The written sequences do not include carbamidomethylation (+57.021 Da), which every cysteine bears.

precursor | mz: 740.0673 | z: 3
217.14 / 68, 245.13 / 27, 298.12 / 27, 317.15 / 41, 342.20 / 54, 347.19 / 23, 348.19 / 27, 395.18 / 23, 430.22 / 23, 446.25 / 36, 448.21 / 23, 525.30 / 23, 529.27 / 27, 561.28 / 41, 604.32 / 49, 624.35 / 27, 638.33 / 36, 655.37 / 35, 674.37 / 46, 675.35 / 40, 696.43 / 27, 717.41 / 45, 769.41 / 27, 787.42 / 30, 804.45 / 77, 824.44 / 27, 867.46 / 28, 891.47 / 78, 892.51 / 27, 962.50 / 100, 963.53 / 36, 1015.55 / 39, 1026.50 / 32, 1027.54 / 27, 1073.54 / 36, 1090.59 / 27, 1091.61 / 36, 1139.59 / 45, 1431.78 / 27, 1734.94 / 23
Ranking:
* IMSTGAIILDLQASSLSAVAEK, 99%
Explained intensity: 54% | Bonds covered: 11 of 21 | Measured neutral mass: 2217.180 Da
Ion assignments: 347.19 = y3 +AEK, 604.32 = y6 +SAV, 717.41 = y7 +L, 804.45 = y8 +S, 891.47 = y9 +S, 446.25 = y9^2, 962.50 = y10 +A, 1090.59 = y11 +Q, 1431.78 = y14 +LDL, 245.13 = b2 +IM, 674.37 = b7, 1015.55 = b10 +ILD, 787.42 = y8-NH3, 1073.54 = y11-NH3, 217.14 = a2, 317.15 = internal STGA, 342.20 = internal ILD

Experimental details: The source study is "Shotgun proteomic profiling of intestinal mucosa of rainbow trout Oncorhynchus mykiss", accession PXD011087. In terms of species, the sample is from Oncorhynchus mykiss. Recorded for this sample: material: posterior intestinal mucosa; treatment: mock exposure (sterile tryptic soya broth); time: 3 days post exposure; extract: FASP tryptic digest. Digested with trypsin. Mass spectrometer: TripleTOF 5600.